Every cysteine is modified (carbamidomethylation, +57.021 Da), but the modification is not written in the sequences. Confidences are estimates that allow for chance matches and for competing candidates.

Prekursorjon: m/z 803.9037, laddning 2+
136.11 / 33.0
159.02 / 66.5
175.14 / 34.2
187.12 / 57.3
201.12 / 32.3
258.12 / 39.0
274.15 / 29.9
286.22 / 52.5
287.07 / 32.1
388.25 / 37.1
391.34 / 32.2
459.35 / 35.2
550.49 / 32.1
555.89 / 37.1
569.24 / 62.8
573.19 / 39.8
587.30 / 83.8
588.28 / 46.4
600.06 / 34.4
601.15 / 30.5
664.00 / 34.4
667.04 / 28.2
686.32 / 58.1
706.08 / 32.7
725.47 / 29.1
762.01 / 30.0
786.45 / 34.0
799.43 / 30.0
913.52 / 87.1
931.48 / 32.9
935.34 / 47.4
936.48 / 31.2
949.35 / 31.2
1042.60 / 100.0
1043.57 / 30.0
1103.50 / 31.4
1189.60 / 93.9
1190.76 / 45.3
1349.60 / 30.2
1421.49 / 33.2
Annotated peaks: 175.14 = y1 +R, 274.15 = y2 +V, 388.25 = y3 +N, 459.35 = y4 +A, 587.30 = y5 +Q, 686.32 = y6 +V, 799.43 = y7 +L, 913.52 = y8 +N, 1042.60 = y9 +E, 1189.60 = y10 +F, 1349.60 = y11 +C, 187.12 = b2 +SV, 258.12 = b3 +A, 569.24 = y5-H2O, 159.02 = a2, 1043.57 = y9 isotope, 1190.76 = y10 isotope
Matches:
  SVACFENLVQANVR (0.99)
Calculated monoisotopic mass: 1605.7933 Da; Intensity explained: 54%; Bond coverage: 12 of 13; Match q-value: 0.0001; Protein match: Voltage-dependent calcium channel subunit alpha-2/delta-1a isoform X1 (cacna2d1a, A0A8M3ARM5); Position in protein: 298-311; Observed mass: 1605.793 Da; Order not fixed by the main ion series: S1-V2

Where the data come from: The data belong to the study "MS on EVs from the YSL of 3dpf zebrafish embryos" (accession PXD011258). The sample analysed here came from Danio rerio. Recorded for this sample: material: extracellular vesicles. Protein cleavage by trypsin. Measured on LTQ Orbitrap (HCD). The fragment scans are low resolution (about ±0.5 m/z).